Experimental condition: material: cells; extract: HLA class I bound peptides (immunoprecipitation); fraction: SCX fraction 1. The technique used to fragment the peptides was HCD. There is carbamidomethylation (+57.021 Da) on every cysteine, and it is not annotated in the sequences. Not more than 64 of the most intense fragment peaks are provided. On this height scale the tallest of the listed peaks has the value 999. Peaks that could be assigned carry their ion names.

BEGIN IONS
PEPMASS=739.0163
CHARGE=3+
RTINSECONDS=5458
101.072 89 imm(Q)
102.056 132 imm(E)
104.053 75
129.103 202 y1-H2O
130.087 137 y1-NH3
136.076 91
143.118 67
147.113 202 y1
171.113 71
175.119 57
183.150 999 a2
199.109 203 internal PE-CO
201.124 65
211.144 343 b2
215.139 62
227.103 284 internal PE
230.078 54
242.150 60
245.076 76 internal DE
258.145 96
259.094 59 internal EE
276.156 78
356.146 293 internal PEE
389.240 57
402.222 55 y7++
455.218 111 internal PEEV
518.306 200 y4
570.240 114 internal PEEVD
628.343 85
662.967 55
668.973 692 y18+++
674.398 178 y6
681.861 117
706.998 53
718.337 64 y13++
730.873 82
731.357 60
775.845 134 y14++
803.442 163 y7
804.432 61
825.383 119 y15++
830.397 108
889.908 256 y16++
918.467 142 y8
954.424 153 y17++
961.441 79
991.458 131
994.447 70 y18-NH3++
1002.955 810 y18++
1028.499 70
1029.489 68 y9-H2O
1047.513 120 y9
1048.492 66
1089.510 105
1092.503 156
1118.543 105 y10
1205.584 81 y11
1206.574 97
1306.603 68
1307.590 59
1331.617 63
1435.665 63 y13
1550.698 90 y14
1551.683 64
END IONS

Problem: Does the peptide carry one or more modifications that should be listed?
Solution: No, none to report.

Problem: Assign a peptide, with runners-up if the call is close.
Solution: PLPEEVDETSAEDEGVSQRK, confident